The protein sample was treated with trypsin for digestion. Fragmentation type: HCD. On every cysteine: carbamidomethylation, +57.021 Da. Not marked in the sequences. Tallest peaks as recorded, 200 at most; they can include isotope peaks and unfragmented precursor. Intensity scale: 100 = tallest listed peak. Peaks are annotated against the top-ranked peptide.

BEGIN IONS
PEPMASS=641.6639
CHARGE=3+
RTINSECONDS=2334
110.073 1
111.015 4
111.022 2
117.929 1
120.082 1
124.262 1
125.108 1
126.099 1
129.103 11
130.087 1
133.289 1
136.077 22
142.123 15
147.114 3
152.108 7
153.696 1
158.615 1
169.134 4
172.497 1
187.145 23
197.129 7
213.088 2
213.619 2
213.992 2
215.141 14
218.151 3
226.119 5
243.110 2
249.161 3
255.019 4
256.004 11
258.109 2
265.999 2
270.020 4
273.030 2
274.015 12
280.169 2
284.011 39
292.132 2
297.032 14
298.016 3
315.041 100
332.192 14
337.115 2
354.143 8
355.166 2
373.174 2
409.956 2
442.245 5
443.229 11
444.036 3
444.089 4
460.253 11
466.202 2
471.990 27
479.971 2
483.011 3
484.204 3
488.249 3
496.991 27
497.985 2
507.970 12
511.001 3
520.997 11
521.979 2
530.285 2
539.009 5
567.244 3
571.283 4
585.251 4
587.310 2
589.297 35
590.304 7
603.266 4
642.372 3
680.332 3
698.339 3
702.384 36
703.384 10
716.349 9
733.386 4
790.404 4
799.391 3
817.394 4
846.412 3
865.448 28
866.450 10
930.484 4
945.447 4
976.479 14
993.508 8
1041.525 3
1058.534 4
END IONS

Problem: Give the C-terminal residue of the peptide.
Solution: It is lysine (K).

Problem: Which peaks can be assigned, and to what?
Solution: 147.114 y1+; 218.151 y2+; 332.192 y3+; 460.253 y4+; 589.297 y5+; 702.384 y6+; 865.448 y7+; 993.508 y8+; 790.404 y13++; 215.141 b2+; 587.310 b5+; 716.349 b6+; 817.394 b7+; 930.484 b8+; 1058.534 b9+; 129.103 y1-H2O+; 130.087 y1-NH3+; 442.245 y4-H2O+; 443.229 y4-NH3+; 976.479 y8-NH3+; 846.412 y14-NH3++; 197.129 b2-H2O+; 698.339 b6-H2O+; 799.391 b7-H2O+; 1041.525 b9-NH3+; 187.145 a2+; 355.166 EDK-H2O internal; 373.174 EDK internal; 136.077 immonium Y; 590.304 y5+ 13C; 703.384 y6+ 13C; 866.450 y7+ 13C

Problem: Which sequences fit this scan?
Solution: LTEDKETLQYLQ[+0.9840]QNAK
Posterior probability: 99%
Runners-up: -

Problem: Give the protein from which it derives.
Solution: Gamma-tubulin complex component 2 (TUBGCP2, Q9BSJ2), residues 88 to 103.

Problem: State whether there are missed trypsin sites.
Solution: Missed sites: 1, after K5.

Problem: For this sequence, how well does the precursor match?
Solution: The deviation from the calculated m/z of 641.6617 is +3.4 ppm.